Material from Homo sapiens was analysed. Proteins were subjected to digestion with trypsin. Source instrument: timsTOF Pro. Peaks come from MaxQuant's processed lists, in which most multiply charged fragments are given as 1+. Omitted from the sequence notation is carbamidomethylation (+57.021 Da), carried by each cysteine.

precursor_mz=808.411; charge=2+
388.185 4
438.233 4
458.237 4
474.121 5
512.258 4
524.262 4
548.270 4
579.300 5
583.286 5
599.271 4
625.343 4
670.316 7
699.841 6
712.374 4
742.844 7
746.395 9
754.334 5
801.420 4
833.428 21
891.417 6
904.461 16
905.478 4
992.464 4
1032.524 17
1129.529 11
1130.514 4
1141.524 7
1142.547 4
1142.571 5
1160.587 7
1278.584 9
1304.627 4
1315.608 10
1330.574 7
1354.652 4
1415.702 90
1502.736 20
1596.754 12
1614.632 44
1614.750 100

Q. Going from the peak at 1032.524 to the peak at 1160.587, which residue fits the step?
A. The gap equals 128.063 and corresponds to glutamine (Q), which has a residue mass of 128.059.

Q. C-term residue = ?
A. Arginine, i.e. R.

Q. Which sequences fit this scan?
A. LSPSAQQASWQVSAR
Reliability: 99%

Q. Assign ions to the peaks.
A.
746.395,y6
833.428,y7 +S
904.461,y8 +A
1032.524,y9 +Q
1160.587,y10 +Q
1415.702,y13 +PSA
1502.736,y14 +S
1142.571,y10-H2O
699.841,y13-NH3++
438.233,b5-H2O
583.286,internal PSAQQA

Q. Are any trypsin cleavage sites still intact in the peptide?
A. No.